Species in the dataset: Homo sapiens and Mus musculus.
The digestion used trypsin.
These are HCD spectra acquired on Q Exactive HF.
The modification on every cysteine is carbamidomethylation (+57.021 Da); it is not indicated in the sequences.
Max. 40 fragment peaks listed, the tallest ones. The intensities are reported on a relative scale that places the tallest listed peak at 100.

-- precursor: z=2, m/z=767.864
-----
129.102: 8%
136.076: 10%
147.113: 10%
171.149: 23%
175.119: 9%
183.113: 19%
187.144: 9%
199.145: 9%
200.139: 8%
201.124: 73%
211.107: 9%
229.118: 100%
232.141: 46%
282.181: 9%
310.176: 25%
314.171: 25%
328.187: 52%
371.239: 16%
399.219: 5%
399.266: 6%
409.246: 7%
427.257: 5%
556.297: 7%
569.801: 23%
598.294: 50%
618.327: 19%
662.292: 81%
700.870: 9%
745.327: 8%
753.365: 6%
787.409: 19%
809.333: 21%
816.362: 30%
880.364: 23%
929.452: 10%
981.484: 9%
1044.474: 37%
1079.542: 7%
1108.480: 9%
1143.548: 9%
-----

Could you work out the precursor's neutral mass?
Mass (neutral) 1533.713 Da, computed as (m/z − 1.00728) × 2.

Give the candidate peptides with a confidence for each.
1. EVVVDLAM(ox)PM(ox)ADGR: very strong, 99%

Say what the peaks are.
171.149 internal VV-CO | 175.119 y_1 | 199.145 internal VV | 201.124 a_2 | 211.107 b_2-H2O | 229.118 b_2 | 232.141 y_2 | 310.176 b_3-H2O | 314.171 internal VVD | 328.187 b_3 | 409.246 b_4-H2O | 427.257 b_4 | 598.294 y_6-CH4SO | 662.292 y_6 | 745.327 y_7-CH4SO | 809.333 y_7 | 816.362 y_8-CH4SO | 880.364 y_8 | 929.452 y_9-CH4SO | 1044.474 y_10-CH4SO | 1108.480 y_10 | 1143.548 y_11-CH4SO

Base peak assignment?
It is b_2 at m/z 229.118: the first 2 residues (EV), charge 1+.

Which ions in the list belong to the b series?
b2, b3 and b4.

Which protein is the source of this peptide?
Prostacyclin synthase (PTGIS, Q16647, Homo sapiens), residues 360 to 373.

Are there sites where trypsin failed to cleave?
None.